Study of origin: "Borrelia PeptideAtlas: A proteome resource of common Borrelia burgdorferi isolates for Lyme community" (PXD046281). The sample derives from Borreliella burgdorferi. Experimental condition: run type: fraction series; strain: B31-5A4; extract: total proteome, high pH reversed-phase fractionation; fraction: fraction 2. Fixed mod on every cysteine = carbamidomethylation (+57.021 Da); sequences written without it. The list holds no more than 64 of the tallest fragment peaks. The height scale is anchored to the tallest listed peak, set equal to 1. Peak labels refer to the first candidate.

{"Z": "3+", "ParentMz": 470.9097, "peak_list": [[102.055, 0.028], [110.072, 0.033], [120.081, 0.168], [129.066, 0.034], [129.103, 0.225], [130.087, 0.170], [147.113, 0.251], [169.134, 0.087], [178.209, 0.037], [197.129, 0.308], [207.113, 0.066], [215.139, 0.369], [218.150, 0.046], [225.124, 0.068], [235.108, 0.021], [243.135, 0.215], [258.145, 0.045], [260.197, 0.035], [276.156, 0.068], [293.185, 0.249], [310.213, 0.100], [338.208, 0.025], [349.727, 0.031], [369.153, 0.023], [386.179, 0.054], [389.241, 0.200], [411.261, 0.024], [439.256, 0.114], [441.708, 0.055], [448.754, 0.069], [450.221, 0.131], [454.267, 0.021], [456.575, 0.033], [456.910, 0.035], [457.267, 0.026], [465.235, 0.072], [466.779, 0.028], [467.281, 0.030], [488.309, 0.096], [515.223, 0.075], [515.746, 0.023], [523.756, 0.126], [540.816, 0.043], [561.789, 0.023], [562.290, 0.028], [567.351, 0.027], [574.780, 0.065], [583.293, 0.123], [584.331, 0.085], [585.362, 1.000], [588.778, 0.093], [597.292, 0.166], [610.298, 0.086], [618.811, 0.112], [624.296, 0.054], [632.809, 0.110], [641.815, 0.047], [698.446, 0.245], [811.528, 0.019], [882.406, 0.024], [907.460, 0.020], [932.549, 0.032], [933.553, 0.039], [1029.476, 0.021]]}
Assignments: 147.113 is y1 +K, 488.309 is y4 +LID, 585.362 is y5 +P, 293.185 is y5 2+, 698.446 is y6 +L, 349.727 is y6 2+, 129.103 is y1-H2O, 130.087 is y1-NH3, 567.351 is y5-H2O, 197.129 is b2-H3PO4, 439.256 is int(PLID)
Peptide call: T[Phospho]LRM[Oxidation]NLPLIDK picked at isotope +1 (prob. 0.45); T[Phospho]LRM[Oxidation]N[Deamidated]LPLIDK (prob. 0.40)
Observed mass: 1409.707 Da (M+1 peak)